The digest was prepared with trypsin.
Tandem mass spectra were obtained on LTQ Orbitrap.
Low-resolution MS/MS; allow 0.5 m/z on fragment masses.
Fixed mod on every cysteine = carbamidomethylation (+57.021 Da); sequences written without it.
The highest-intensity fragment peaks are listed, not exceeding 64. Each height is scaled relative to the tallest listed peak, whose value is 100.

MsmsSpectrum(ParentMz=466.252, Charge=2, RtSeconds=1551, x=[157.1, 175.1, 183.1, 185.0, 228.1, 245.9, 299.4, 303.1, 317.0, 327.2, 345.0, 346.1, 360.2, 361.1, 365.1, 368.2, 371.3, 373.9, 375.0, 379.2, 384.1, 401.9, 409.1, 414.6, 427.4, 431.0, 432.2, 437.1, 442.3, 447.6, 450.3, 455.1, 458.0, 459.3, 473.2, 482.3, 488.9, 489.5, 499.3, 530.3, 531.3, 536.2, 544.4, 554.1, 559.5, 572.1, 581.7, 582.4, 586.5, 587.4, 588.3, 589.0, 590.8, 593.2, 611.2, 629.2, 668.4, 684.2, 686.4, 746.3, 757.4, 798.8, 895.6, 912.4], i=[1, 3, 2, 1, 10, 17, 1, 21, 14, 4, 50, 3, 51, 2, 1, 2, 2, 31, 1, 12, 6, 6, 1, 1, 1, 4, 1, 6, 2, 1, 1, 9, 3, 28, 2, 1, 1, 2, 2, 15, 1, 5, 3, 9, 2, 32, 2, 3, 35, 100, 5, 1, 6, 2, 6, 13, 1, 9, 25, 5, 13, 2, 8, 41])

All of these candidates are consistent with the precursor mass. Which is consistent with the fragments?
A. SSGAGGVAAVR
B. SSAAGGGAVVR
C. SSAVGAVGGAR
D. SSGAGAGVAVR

Best fit: C
The matched b and y ions number 9 for A, 9 for B, 15 for C and 10 for D.

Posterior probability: 0.99
Marked peaks:
303.1  y3 +GAR
360.2  y4 +G
459.3  y5 +V
530.3  y6 +A
587.4  y7 +G
379.2  y9++ +AV
345.0  b4
473.2  b6 +GA
572.1  b7 +V
629.2  b8 +G
327.2  b4-H2O
384.1  b5-H2O
455.1  b6-H2O
554.1  b7-H2O
611.2  b8-H2O
317.0  a4
228.1  b3-H2O or y2-H2O
245.9  y2 or b3
686.4  y8 or b9
757.4  y9 or b10
361.1  y4 iso1
531.3  y6 iso1
588.3  y7 iso1